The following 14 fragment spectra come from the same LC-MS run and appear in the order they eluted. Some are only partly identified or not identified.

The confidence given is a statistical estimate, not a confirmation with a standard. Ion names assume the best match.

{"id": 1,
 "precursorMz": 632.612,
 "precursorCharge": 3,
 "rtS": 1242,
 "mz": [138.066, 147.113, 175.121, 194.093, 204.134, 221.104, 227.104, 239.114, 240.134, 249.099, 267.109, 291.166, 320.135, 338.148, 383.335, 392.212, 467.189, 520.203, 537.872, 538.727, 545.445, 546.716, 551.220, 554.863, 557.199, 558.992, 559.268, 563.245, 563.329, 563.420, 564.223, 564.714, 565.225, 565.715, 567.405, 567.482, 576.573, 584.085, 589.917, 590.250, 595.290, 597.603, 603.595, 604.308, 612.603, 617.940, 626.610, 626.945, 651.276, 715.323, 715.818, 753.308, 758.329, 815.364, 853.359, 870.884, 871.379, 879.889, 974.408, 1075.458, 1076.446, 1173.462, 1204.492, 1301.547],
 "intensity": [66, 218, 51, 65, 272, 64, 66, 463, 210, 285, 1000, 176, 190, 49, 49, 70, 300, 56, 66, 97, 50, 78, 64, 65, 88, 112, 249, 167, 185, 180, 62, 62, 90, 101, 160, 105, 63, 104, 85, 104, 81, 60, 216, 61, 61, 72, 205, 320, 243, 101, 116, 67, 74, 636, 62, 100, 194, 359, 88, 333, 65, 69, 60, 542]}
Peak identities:
y1 +K 147.113
y2 +G 204.134
y3 +S 291.166
y4 +T 392.212
y7 +NTE[Cation:Na] 758.329
y9 +SE 974.408
y10 +T 1075.458
y11 +E 1204.492
y12 +P 1301.547
y12(2+) 651.276
y13(2+) +K 715.323
y15(2+) +AE 815.364
y16(2+) +E 879.889
b2 +HE 267.109
b3 +A 338.148
b4 +E 467.189
b5 +K 595.290
y16-18(2+) 870.884
y16-17(2+) 871.379
b2-18 249.099
b3-18 320.135
a2 239.114
precursor-18(3+) 626.610
precursor-17(3+) 626.945
int PE 227.104
Best candidate: HEAEKPETSENTETSGK, carrying a sodium ion in place of a proton (+21.982 Da) at an undetermined site
Certainty: fairly confident, 90%
Competing matches: none

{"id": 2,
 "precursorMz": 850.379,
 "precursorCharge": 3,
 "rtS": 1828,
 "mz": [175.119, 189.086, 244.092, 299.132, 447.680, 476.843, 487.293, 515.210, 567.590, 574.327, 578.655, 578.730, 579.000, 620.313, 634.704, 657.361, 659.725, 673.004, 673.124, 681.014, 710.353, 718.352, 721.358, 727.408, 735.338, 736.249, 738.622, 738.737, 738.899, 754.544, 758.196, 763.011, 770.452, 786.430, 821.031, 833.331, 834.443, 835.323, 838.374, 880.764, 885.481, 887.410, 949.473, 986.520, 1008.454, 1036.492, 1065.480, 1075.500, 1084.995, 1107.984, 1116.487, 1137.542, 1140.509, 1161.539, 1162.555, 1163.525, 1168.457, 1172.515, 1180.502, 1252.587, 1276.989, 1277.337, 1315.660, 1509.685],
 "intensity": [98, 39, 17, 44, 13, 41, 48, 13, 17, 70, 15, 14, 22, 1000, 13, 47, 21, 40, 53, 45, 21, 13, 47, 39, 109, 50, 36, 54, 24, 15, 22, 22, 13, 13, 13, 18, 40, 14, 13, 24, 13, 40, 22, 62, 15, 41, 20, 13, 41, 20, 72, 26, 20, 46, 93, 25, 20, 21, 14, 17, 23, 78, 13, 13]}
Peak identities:
y1 +R 175.119
y4 +PSK 487.293
y5 +S 574.327
y6 +M[Oxidation] 721.358
y7 +L 834.443
y8 +D 949.473
y9 +S 1036.492
y10 +T 1137.542
y11 +D 1252.587
y16(2+) 887.410
y18(2+) +NQ 1008.454
y20(2+) +SE 1116.487
y21(2+) +Q 1180.502
y22(3+) +T 821.031
b2 +ST 189.086
y6-64 657.361
y20-17(2+) 1107.984
b3-18 299.132
b5-18 515.210
b8-18(2+) 447.680
Best candidate: STQSENQHQGAQDTSDLM[Oxidation]SPSKR isolated at M+1
Certainty: fairly confident, 85%
Competing matches: none

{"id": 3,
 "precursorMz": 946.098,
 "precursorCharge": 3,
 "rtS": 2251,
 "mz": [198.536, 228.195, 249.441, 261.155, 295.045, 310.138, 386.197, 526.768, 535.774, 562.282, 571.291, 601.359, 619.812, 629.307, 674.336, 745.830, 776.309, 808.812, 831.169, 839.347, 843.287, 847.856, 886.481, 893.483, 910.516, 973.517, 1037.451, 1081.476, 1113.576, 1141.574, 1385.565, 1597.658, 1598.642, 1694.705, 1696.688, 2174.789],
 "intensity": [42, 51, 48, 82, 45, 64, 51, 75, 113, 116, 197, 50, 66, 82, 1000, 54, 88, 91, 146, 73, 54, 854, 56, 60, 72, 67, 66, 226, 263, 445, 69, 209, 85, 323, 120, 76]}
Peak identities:
y2 +NK 261.155
y10 1037.451
y14 1385.565
y16 +PD 1597.658
y17 +P 1694.705
y17(2+) 847.856
y22(2+) 1081.476
b6 674.336
b7(2+) +P 386.197
b10(2+) +PTT 535.774
b11 +A 1141.574
b11(2+) 571.291
b12(2+) +P 619.812
y17-17(2+) 839.347
b10-18(2+) 526.768
b11-18(2+) 562.282
a11 1113.576
int PPD 310.138
Best candidate: HARPPDPPTTAPPDSSSSSTNSGSQDNK isolated at M+1
Certainty: fairly confident, 90%
Competing matches: none

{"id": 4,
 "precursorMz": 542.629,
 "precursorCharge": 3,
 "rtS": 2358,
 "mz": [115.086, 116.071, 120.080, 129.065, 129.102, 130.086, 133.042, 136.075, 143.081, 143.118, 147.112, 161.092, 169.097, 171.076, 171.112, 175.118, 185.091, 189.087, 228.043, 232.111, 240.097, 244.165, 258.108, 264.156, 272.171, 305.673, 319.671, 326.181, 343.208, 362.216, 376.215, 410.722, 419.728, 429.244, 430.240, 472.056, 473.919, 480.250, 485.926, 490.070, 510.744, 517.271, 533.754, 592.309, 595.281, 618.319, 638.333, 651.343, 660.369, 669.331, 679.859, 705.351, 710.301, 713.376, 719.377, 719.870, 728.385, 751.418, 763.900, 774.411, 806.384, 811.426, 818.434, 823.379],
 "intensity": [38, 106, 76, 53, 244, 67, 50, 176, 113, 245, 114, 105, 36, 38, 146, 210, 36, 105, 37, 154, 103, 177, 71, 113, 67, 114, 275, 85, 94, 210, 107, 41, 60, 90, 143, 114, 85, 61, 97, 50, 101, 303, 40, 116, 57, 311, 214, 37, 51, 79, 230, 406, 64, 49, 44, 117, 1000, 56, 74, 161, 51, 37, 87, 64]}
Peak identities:
y1 +R 175.118
y3 +PA 343.208
y4 +S 430.240
y5 +S 517.271
y6 +T 618.319
y7 +S 705.351
y8 +L 818.434
y13(2+) 651.343
y14(2+) +G 679.859
y15(2+) +P 728.385
y15(3+) 485.926
y16(2+) +A 763.900
b2 +VA 171.112
y3-17 326.181
y15-18(2+) 719.377
y15-17(2+) 719.870
a2 143.118
int GA 129.065
int ST-28 161.092
int AP 169.097
int ST-18 171.076
int SP 185.091
int ST 189.087
Best candidate: VAPGGR[Methyl]GAQLSTSSPAR
Certainty: leaning, 80%
Competing matches: none

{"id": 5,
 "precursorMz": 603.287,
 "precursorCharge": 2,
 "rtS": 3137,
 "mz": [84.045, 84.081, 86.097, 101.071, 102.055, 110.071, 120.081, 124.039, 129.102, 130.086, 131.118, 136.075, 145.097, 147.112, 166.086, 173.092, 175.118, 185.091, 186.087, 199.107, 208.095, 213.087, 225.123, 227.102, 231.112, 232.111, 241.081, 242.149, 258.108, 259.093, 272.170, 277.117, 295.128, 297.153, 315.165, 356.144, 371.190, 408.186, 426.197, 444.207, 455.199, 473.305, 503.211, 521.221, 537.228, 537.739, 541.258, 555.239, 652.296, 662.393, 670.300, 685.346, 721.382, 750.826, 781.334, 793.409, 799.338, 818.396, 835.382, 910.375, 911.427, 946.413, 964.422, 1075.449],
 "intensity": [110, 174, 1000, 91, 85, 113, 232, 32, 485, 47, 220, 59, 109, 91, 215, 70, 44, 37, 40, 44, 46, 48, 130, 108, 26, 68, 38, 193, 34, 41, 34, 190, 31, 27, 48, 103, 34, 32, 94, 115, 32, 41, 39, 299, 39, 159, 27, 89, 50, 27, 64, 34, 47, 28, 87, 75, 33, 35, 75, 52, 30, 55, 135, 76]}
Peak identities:
y1 +F 166.086
y2 +E 295.128
y4 +PE 521.221
y7 +GKE 835.382
y8 +E 964.422
b2 +IQ 242.149
b3 +E 371.190
b6 +GKE 685.346
y2-18 277.117
y4-18 503.211
y8-18 946.413
y9-17 1075.449
y9-18(2+) 537.739
b2-17 225.123
int EP-28 199.107
int EP 227.102
int EE-18 241.081
int QE 258.108
int EE 259.093
int EGK-18 297.153
int EGK 315.165
int EPE 356.144
int EGKE 444.207
E-18 immonium 84.045
K-17 immonium 84.081
L/I immonium 86.097
Q immonium 101.071
E immonium 102.055
F immonium 120.081
Best candidate: IQEGKEPEEF
Certainty: confident, 99%
Competing matches: none

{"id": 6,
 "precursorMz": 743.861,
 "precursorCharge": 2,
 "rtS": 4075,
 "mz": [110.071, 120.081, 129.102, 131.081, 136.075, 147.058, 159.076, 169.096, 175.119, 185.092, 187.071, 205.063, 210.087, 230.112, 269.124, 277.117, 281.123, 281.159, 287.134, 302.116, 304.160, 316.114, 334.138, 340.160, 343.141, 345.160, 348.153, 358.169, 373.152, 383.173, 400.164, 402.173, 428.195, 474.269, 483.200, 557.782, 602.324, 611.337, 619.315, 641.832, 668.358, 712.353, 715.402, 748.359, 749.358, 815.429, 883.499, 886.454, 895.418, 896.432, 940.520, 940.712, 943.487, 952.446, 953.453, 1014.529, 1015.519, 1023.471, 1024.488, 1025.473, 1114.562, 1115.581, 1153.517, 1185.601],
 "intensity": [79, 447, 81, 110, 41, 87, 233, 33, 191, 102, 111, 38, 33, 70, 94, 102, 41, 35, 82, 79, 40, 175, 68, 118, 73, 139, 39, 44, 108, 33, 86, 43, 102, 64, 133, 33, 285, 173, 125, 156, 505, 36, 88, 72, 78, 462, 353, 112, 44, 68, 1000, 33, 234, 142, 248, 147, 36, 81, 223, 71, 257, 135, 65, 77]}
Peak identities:
y1 +R 175.119
y2 +E 304.160
y4 +GI 474.269
y6 +GA 602.324
y7 +L 715.402
y9 +PA 883.499
y10 +G 940.520
b4 400.164
y2-17 287.134
y13-18(2+) 619.315
b5-64 483.200
a1 147.058
int M[Oxidation]GP 302.116
int GPAM[Oxidation] 373.152
Best candidate: [Carbamyl]-MGPAM[Oxidation]GPALGAGIER
Certainty: fairly confident, 85%
Competing matches: none

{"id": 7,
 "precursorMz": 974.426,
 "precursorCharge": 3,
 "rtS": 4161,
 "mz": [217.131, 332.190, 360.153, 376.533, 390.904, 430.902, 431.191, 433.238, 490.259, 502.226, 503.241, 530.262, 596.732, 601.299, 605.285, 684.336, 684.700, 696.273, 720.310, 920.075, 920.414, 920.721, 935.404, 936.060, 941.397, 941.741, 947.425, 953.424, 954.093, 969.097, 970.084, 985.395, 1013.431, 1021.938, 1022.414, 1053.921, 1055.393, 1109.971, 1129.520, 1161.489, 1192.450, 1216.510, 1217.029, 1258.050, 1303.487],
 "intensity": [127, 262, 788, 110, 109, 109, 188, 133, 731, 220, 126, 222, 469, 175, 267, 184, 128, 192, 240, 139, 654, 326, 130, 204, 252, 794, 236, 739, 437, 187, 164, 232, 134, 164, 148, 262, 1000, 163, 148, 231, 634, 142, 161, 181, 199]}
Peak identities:
y3 +GQK 332.190
y4 +T 433.238
y5 +G 490.259
y6 +D 605.285
y7 +D 720.310
y10 +GM[Dioxidation]D 1055.393
y11 +H 1192.450
y11(2+) 596.732
y13(2+) +AQ 696.273
y19(2+) 985.395
y20(2+) +H 1053.921
y27(3+) 941.397
b5 530.262
b6 +A 601.299
b23(2+) 1216.510
y12-17 1303.487
b7-18 684.336
int PFD 360.153
int PFDA 431.191
int PFDAA 502.226
Best candidate: VPFDAATLHTSTAM[Oxidation]AAQHGM[Dioxidation]DDDGTGQK
Certainty: tentative, 40%
Competing matches: none

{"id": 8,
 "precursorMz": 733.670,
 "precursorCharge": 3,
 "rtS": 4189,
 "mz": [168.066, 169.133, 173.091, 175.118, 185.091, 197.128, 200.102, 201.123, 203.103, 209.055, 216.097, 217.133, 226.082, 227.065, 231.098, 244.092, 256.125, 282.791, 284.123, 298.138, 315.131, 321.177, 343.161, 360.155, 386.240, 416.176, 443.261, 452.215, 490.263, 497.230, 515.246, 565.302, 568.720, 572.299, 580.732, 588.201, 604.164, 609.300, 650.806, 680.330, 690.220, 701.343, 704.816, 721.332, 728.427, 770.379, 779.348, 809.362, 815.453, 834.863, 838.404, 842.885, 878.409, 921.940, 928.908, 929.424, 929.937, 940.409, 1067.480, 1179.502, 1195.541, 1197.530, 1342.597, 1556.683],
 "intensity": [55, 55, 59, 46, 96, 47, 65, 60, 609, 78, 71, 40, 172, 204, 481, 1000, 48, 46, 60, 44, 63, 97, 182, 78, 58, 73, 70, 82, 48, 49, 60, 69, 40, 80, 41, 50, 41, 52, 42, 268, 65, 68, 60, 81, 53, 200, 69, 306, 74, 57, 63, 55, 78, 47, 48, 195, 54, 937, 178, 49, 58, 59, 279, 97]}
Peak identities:
y4 386.240
y5 +G 443.261
y6 +E 572.299
y7 +E 701.343
y8 +H 838.404
y10 +DN 1067.480
y11 +Q 1195.541
y12 +F 1342.597
y13(2+) +V 721.332
y14 +D 1556.683
y15(2+) +Q 842.885
y16(2+) +A 878.409
y17(2+) +T 928.908
b2 +N[Deamidated]Q 244.092
b3 +V 343.161
b5 +TA 515.246
y2-17 201.123
b2-18 226.082
b2-17 227.065
b5-18 497.230
a2 216.097
int EGP 284.123
int AQD 315.131
int TAQD 416.176
Best candidate: N[Deamidated]QVTAQDVFQDNHEEGPAAK
Certainty: fairly confident, 90%
Competing matches: NQ[Deamidated]VTAQDVFQDNHEEGPAAK (doubtful, 10%)

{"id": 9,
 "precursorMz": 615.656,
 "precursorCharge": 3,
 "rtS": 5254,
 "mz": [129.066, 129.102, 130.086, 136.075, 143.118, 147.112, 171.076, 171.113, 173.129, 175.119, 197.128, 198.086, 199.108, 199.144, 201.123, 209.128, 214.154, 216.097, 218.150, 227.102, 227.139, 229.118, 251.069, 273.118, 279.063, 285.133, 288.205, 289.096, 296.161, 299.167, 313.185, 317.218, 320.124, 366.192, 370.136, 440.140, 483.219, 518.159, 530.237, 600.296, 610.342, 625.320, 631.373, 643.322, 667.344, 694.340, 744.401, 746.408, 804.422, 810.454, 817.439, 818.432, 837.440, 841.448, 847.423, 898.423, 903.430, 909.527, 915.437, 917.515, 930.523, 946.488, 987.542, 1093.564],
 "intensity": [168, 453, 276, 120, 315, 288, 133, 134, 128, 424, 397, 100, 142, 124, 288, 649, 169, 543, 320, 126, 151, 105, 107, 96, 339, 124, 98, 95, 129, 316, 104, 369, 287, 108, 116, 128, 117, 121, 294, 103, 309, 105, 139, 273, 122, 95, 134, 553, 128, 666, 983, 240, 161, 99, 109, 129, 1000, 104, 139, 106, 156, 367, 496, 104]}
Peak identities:
y1 +K 147.112
y2 +A 218.150
y3 +V 317.218
y6 +NTV 631.373
y7 +D 746.408
y8 +A 817.439
y9 +L 930.523
y10 +G 987.542
b3 +QIA 313.185
b5 +C[Carbamidomethyl]G 530.237
b6 +I 643.322
b9 +SQG 915.437
y1-18 129.102
y1-17 130.086
y2-17 201.123
b3-17 296.161
b6-18 625.320
a2 214.154
int SQG 273.118
int AC[Carbamidomethyl]G 289.096
Best candidate: QIAC[Carbamidomethyl]GISQGLADNTVVAK
Certainty: confident, 99%
Competing matches: none

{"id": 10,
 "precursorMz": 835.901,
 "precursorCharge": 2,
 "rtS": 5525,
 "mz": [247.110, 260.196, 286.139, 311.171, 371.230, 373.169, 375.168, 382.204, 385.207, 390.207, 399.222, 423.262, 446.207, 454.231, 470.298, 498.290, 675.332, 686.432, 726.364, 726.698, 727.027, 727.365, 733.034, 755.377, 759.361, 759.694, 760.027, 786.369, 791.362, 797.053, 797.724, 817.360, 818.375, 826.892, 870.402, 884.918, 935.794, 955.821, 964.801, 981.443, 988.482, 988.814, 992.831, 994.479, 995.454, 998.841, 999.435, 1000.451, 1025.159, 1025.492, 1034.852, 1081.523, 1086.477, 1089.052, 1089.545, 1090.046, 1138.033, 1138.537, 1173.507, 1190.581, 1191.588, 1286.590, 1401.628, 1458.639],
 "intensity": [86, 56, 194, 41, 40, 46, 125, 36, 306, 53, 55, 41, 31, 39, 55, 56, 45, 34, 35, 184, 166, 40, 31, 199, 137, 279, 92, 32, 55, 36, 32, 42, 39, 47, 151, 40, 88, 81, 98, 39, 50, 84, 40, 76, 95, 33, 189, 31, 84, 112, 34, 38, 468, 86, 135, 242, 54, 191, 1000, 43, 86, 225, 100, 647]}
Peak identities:
y2 +LK 260.196
y3 +Y 423.262
y6 +GC[Propionamide]T 755.377
y7 +D 870.402
y8 +E 999.435
y9 +S 1086.477
y10 +S 1173.507
y11 +L 1286.590
y12 +D 1401.628
y13 +G 1458.639
y14(2+) +L 786.369
b4 385.207
b5 +L 498.290
a5 470.298
precursor-18(2+) 826.892
int LGD 286.139
int GDLS 373.169
int LGDL 399.222
Best candidate: VLGDLSSEDGC[Propionamide]TYLK
Certainty: leaning, 70%
Competing matches: none

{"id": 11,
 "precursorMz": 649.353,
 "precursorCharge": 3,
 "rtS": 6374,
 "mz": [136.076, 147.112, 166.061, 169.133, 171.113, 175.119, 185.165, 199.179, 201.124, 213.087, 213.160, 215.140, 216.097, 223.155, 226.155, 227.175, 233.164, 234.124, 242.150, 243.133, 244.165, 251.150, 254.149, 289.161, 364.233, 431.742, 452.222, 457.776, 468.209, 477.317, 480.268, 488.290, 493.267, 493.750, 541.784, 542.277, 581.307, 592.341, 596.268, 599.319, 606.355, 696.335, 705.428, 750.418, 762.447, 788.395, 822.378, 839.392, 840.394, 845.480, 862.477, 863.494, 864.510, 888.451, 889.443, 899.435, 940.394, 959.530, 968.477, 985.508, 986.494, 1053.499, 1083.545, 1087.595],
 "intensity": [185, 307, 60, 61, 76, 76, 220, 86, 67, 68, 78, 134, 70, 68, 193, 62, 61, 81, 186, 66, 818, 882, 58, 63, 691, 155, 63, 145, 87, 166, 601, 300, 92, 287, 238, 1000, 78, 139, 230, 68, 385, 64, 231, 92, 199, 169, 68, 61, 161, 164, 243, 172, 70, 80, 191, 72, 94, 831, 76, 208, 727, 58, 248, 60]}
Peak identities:
y1 +K 147.112
y2 +P 244.165
y4 +PF 488.290
y7 +GN[Deamidated]Q 788.395
y8 +T 889.443
y9 +P 986.494
y9(2+) 493.750
y10 +P 1083.545
y10(2+) 542.277
b2 +LH 251.150
b3 +I 364.233
b4 +I 477.317
b5 +E 606.355
b6 +V 705.428
b7 +G 762.447
b8 +T 863.494
y2-18 226.155
y5-17 599.319
y9-18 968.477
b8-18 845.480
a2 223.155
int II-28 199.179
int IE-28 215.140
int II 227.175
int IE 243.133
int PPTGN[Deamidated] 468.209
int PPTGN[Deamidated]Q 596.268
Best candidate: LHIIEVGTPPTGN[Deamidated]QPFPK
Certainty: leaning, 80%
Competing matches: LHIIEVGTPPTGNQ[Deamidated]PFPK (doubtful, 15%)

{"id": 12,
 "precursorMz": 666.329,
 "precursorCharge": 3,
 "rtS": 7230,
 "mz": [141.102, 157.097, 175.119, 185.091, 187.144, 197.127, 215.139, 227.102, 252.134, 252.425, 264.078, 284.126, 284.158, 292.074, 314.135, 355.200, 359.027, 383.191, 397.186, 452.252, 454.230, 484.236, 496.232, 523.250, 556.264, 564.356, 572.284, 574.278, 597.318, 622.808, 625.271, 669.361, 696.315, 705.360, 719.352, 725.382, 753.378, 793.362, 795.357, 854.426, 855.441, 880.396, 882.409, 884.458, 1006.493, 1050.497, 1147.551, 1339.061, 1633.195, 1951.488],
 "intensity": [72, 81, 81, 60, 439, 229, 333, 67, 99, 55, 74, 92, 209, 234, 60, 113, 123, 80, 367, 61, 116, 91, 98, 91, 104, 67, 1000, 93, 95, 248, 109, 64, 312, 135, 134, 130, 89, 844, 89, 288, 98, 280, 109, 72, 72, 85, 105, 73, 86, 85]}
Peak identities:
y1 +R 175.119
y3 +FC[Propionamide] 496.232
y4 +E 625.271
y5 +A 696.315
y6 +P 793.362
y6(2+) 397.186
y7 +S 880.396
y9 +GL 1050.497
y10 +P 1147.551
y10(2+) 574.278
y11(2+) +P 622.808
b8 753.378
a8 725.382
int PPG 252.134
int PEG 284.126
int PEGV 383.191
int PPGLS 452.252
int PEGVA 454.230
Best candidate: ADLPEGVAPPGLSPAEFC[Propionamide]R
Certainty: leaning, 75%
Competing matches: none

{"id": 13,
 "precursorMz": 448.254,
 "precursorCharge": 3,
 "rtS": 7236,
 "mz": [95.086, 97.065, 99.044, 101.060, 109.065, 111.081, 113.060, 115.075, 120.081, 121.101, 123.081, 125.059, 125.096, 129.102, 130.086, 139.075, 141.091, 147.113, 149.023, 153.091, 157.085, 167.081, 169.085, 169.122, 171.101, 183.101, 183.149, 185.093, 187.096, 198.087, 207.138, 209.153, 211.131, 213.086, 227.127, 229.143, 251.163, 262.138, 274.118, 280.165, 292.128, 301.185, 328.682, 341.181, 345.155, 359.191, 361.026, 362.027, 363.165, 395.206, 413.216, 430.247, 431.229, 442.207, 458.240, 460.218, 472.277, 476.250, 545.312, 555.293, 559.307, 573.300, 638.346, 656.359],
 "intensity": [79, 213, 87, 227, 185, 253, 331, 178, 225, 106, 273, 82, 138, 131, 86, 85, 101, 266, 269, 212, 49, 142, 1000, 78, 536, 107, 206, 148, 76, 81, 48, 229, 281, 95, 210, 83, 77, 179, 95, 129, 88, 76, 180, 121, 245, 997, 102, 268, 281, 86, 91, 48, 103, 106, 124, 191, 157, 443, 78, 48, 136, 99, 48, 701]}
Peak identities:
y1 +K 147.113
y2 +D 262.138
y3 +P 359.191
y4 +L 472.277
y5 +S 559.307
y6 +P 656.359
y6(2+) 328.682
b3 +FGS 292.128
b4 +A 363.165
b5 +I 476.250
b6 +P 573.300
y1-18 129.102
y1-17 130.086
y3-18 341.181
y6-18 638.346
b3-18 274.118
b4-18 345.155
b5-18 458.240
b6-18 555.293
F immonium 120.081
Best candidate: FGSAIPIPSLPDK isolated at M+1
Certainty: confident, 99%
Competing matches: none

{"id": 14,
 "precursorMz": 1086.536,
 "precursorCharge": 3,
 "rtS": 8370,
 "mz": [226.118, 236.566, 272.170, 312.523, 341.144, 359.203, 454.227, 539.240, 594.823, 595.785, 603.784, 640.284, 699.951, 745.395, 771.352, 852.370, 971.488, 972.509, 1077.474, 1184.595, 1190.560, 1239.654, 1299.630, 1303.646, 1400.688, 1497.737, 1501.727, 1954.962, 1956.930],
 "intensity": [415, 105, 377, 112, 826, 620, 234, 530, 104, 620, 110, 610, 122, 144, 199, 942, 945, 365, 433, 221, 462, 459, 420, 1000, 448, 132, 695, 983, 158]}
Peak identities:
y2 +PR 272.170
y3 +S 359.203
y6 +C[Propionamide]LV 745.395
y8 +PE 971.488
y10 +VN 1184.595
y11 +D 1299.630
y13 +TT 1501.727
y17 1954.962
b5 640.284
b7 +PD 852.370
b9 +PQ 1077.474
b9(2+) 539.240
b10 +L 1190.560
b10(2+) 595.785
b11 +I 1303.646
b12 +P 1400.688
b13-18 1497.737
int PQ 226.118
int DPQ 341.144
int DPQL 454.227
Best candidate: M[Oxidation]QHLNPDPQLIPDQITTDVNPEC[Propionamide]LVSPR
Certainty: doubtful, 35%
Competing matches: none

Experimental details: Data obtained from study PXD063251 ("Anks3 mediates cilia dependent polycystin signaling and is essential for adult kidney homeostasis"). Sample species: Mus musculus. Protease: trypsin. Measurements were performed with Q Exactive Plus as the instrument.